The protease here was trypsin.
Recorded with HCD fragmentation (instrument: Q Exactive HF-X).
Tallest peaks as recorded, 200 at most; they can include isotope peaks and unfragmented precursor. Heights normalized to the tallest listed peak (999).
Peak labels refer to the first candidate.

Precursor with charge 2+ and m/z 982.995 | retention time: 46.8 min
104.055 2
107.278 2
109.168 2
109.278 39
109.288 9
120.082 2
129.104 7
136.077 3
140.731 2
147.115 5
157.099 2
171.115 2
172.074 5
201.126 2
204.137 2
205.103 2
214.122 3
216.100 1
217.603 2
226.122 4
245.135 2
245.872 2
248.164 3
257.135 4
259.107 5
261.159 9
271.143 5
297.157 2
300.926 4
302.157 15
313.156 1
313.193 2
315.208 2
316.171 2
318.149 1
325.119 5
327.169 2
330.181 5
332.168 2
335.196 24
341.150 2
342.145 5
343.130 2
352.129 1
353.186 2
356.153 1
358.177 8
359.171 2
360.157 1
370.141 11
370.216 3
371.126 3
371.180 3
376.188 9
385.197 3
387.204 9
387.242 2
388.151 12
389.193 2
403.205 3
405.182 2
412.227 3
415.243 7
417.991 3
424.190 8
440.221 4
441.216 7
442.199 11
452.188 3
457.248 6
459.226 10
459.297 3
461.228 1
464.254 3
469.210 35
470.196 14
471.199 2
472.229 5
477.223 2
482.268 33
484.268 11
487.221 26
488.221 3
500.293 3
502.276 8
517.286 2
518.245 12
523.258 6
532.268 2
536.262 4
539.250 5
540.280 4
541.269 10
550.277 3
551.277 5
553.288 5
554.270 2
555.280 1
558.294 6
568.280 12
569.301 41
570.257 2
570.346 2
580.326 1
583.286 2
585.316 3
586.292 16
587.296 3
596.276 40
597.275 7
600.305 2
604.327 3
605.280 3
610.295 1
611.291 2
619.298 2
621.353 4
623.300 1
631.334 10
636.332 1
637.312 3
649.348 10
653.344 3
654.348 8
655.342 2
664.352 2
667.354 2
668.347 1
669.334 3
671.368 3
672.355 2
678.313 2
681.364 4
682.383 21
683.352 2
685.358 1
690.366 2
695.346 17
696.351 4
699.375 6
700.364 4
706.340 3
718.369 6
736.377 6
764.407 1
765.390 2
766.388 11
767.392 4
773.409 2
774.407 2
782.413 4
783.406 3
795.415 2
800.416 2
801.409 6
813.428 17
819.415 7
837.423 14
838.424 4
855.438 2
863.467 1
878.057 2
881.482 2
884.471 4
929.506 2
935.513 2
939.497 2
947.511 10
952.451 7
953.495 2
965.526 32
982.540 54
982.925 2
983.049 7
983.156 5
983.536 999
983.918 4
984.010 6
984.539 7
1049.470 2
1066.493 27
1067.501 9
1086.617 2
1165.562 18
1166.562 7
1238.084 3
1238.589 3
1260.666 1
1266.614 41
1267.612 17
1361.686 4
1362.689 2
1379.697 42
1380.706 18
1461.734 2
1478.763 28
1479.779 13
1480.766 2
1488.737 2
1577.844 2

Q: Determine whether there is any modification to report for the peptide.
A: No, nothing to report.

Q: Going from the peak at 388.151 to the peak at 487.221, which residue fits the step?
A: For a gap of 99.070, the match is valine (V), with residue mass 99.068.

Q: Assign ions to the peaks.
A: y13 1379.697 | y12 1266.614 | y5 596.276 | b5-H2O 469.210 | y14 1478.763 | y10 1066.493 | b5 487.221 | y13 isotope 1380.706 | y11 1165.562 | y6 695.346 | y12 isotope 1267.612 | b6 586.292 | y8 837.423 | b5-NH3 470.196 | y14 isotope 1479.779 | b4 388.151 | b6-H2O 568.280 | y7 766.388 | b4-H2O 370.141 | a5 459.226 | y3 376.188 | y2 261.159 | y10 isotope 1067.501 | y3-H2O 358.177 | y8-H2O 819.415 | y11 isotope 1166.562 | y5 isotope 597.275 | y1-H2O 129.104 | y9 952.451 | b7 699.375 | a6 558.294 | SGN internal 259.107 | y1 147.115 | GN internal 172.074 | GNV internal 271.143 | y4 539.250 | y6 isotope 696.351 | y13-H2O 1361.686 | b7-H2O 681.364 | y8 isotope 838.424 | b8-H2O 782.413 | y7 isotope 767.392 | NV internal 214.122 | b6 isotope 587.296 | b8-NH3 783.406 | b4-NH3 371.126 | b5 isotope 488.221 | GNVV internal 370.216 | Imm-Y 136.077 | y13-H2O isotope 1362.689 | b9-H2O 881.482 | AV internal 171.115 | y6-NH3 678.313 | y10-NH3 1049.470 | NVV internal 313.193 | y14-NH3 1461.734 | y15 1577.844 | TV internal 201.126 | VG internal 157.099 | y11(2+) 583.286 | b5-NH3 isotope 471.199 | a4 360.157

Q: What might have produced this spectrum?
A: ESGNVVLTVNDAAVGYDNK, 0.99